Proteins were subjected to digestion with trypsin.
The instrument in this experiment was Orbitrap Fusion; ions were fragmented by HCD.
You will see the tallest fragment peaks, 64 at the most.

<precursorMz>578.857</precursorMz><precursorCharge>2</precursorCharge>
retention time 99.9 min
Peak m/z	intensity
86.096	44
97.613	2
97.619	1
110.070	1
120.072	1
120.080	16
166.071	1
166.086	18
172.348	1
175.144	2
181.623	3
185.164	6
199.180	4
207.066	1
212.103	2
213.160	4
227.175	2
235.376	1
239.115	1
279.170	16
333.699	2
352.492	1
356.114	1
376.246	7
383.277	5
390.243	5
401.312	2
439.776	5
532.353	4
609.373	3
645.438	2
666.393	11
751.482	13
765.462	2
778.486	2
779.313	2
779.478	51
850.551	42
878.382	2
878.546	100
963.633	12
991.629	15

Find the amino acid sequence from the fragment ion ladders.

Precursor m/z 578.857, charge 2+, neutral mass 1155.699 Da.

b series, reading in from the N-terminus, initial value a proton (1.007):
b2 227.175: +226.168 = perhaps L/I + L/I
b3 383.277: +156.102 = R
b5 609.373: +226.096 = maybe E + P; order not shown
b6 666.393: +57.020 = G
b7 779.478: +113.085 = L/I
b8 878.546: +99.068 = V
b9 991.629: +113.083 = L/I
Gap from the last b ion to MH+ - H2O: 147.07 = F

These steps get as far as [226.168]R[226.096]GLVLF, leaving the gaps open. Any L could be I.

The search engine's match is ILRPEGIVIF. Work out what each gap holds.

The gap of 226.168 is IL, calculated 226.168.
The gap of 226.096 is PE, calculated 226.095.
Peptide mass: 1155.702 Da (calculated).

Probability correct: 99%
Fragment matches:
Imm-L/I: 86.10
Imm-F: 120.08
y1: 166.09
int IV-CO: 185.16
a2: 199.18
int IV: 213.16
b2: 227.18
y2: 279.17
b6++: 333.70
b3: 383.28
b7++: 390.24
b8++: 439.78
b5: 609.37
b6: 666.39
a7: 751.48
b7: 779.48
a8: 850.55
b8: 878.55
a9: 963.63
b9: 991.63